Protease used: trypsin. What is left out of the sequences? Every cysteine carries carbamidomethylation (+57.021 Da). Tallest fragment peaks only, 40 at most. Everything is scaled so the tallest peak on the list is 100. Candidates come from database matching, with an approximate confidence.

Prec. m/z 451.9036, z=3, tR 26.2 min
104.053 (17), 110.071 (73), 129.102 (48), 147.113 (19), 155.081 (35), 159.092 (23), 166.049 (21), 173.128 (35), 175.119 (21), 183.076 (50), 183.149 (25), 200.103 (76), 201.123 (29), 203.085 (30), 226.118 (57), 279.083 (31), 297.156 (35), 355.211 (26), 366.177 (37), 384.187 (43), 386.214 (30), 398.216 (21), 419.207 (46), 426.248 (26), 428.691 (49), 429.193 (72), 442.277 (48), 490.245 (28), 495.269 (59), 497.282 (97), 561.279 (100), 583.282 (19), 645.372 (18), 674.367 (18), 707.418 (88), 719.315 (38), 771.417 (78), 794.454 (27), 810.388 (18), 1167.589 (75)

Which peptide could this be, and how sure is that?
AQPGAASPIAAPM(+15.99)R (98%)

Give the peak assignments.
104.053  imm(M)
175.119  y1
183.076  b2-NH3
200.103  b2
226.118  internal-PGA
297.156  b3
355.211  y3-CH4SO
384.187  internal-PGAAS
386.214  y7^2
419.207  y3
426.248  y4-CH4SO
490.245  y4
497.282  y5-CH4SO
561.279  y5
583.282  b7
674.367  y6
707.418  y7-CH4SO
771.417  y7
794.454  y8-CH4SO

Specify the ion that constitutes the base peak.
The signal at m/z 561.279 is annotated y5: the last 5 residues (AAPMR), charge 1+.